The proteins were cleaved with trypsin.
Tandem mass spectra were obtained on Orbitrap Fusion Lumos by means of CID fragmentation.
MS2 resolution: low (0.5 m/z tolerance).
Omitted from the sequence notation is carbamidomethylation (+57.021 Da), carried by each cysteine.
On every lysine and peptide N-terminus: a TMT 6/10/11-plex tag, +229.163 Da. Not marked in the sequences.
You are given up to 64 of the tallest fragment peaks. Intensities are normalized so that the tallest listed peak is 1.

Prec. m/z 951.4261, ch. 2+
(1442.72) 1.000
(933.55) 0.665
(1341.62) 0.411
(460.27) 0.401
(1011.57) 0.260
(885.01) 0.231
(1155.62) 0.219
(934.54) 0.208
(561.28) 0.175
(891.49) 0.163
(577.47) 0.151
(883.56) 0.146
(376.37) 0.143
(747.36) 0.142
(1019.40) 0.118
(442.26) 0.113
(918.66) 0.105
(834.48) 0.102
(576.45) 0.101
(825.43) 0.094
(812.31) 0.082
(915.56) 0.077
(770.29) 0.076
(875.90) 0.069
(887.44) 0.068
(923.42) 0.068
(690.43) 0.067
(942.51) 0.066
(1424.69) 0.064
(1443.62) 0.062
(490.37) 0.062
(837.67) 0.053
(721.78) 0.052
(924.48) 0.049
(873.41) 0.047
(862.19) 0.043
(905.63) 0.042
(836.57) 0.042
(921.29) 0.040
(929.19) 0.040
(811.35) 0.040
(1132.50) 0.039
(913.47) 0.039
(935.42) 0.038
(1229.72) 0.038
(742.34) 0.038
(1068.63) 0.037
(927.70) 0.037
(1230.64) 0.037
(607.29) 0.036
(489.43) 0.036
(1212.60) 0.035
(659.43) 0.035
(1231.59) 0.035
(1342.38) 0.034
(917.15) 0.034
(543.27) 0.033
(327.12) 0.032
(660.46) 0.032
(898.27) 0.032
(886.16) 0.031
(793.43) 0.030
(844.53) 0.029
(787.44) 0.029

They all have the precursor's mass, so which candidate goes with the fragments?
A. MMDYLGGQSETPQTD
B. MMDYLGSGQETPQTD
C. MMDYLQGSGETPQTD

Option C: MMDYLQGSGETPQTD. Matched b and y fragment ions: 12 for A, 11 for B and 17 for C.

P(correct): 0.99
Peak labels:
| m/z | ion |
|---|---|
| 1442.72 | b11 |
| 1341.62 | b10 |
| 460.27 | y4 |
| 1011.57 | b6 |
| 1155.62 | b8 |
| 561.28 | y5 |
| 891.49 | y9 |
| 883.56 | b5 |
| 747.36 | y7 |
| 1019.40 | y10 |
| 442.26 | y4-H2O |
| 834.48 | y8 |
| 770.29 | b4 |
| 690.43 | y6 |
| 942.51 | precursor-H2O^2 |
| 1424.69 | b11-H2O |
| 1443.62 | b11 M+1 |
| 873.41 | y9-H2O |
| 1132.50 | y11 |
| 742.34 | a4 |
| 1068.63 | b7 |
| 607.29 | b3 |
| 1212.60 | b9 |
| 543.27 | y5-H2O |